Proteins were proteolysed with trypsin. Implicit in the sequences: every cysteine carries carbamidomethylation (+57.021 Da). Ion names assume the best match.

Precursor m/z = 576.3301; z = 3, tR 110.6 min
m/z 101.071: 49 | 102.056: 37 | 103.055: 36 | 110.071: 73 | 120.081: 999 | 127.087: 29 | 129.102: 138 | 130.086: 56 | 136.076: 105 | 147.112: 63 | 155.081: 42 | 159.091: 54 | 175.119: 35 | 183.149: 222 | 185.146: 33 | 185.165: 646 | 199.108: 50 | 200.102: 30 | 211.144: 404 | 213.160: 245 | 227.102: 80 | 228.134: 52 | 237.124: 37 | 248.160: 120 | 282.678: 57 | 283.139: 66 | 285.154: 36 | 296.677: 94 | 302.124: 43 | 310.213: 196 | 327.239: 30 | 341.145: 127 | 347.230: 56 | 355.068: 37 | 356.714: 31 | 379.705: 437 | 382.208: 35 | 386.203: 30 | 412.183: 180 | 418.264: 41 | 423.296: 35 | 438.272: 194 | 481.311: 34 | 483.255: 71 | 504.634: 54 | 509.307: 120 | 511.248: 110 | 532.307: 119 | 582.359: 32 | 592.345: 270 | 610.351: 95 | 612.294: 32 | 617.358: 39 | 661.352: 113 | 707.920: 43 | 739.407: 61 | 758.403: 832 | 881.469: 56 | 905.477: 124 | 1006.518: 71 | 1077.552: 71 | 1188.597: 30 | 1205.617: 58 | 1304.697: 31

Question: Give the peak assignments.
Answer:
| m/z | ion |
|---|---|
| 147.112 | y1 |
| 248.160 | y2 |
| 347.230 | y3 |
| 418.264 | y4 |
| 532.307 | y5 |
| 661.352 | y6 |
| 758.403 | y7 |
| 379.705 | y7(2+) |
| 905.477 | y8 |
| 1006.518 | y9 |
| 1077.552 | y10 |
| 1205.617 | y11 |
| 1304.697 | y12 |
| 213.160 | b2 |
| 310.213 | b3 |
| 423.296 | b4 |
| 129.102 | y1-H2O |
| 130.086 | y1-NH3 |
| 1188.597 | y11-NH3 |
| 185.165 | a2 |
| 183.149 | internal-PL-CO |
| 199.108 | internal-PE-CO |
| 200.102 | internal-QA |
| 211.144 | internal-PL |
| 227.102 | internal-PE |
| 228.134 | internal-VQ |
| 285.154 | internal-NAV |
| 341.145 | internal-PEN |
| 386.203 | internal-NAVT |
| 412.183 | internal-PENA |
| 438.272 | internal-PLVQ |
| 509.307 | internal-PLVQA |
| 511.248 | internal-PENAV |
| 610.351 | internal-PLVQAT |
| 612.294 | internal-PENAVT |
| 101.071 | Q immonium |
| 102.056 | E immonium |
| 120.081 | F immonium |

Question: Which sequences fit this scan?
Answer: LVPLVQATFPENAVTK
Confidence: high